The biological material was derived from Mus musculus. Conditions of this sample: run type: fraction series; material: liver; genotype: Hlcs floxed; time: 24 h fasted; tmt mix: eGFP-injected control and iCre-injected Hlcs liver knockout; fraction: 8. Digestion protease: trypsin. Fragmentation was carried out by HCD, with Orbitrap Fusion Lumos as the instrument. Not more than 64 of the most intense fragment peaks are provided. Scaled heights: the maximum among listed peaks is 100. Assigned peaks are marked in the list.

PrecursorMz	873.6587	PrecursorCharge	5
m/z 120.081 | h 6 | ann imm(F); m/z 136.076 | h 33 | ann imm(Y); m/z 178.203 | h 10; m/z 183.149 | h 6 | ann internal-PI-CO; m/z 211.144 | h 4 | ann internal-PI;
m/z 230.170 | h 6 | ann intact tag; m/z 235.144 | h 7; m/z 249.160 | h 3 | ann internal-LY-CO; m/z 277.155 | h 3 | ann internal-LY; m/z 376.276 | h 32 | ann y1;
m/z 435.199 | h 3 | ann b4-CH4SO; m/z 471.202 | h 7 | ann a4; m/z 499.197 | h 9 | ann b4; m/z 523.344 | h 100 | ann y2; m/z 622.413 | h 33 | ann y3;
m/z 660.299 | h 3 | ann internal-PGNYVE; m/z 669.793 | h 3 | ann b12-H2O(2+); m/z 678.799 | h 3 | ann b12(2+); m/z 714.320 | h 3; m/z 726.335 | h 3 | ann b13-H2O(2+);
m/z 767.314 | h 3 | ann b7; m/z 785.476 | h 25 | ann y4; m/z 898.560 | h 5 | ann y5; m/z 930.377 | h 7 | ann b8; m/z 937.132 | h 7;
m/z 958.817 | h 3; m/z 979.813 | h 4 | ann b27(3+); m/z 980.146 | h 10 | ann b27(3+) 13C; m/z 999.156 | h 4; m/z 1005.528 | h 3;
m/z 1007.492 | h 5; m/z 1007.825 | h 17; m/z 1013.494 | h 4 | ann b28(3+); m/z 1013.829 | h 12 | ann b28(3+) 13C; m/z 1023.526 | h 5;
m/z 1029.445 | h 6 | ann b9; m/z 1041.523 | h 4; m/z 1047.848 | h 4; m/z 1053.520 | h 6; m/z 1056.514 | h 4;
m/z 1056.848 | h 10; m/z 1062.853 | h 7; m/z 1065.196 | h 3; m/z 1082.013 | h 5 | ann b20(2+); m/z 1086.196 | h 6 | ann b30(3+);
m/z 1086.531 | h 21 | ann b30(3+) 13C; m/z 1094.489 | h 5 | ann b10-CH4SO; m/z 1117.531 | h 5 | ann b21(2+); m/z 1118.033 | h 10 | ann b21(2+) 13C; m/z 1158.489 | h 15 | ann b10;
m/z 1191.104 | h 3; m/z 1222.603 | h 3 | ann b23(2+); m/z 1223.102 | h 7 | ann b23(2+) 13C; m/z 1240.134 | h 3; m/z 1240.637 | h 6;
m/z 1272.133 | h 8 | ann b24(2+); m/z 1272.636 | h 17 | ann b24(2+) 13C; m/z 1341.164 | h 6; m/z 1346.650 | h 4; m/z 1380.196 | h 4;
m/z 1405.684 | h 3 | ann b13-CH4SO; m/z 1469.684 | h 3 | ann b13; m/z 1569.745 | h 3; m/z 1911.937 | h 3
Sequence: VM(+15.99)DHPGNYVEPTIVTGLAHDAPIVHQETFAPILYVFK(+229.16)
ID confidence: probable
Mods: oxidation on M2 and a TMT 6/10/11-plex tag on K37
Explained intensity: 77%
Protein: Alpha-aminoadipic semialdehyde dehydrogenase (Aldh7a1, Q9DBF1)
Location: 401-437
Measured neutral mass: 4363.257 Da
Residues the ladder does not order: V1-H4, P5-N7, P11-T12, V14-D20, P22-I23, H25-E27, F29-A30, P31-I32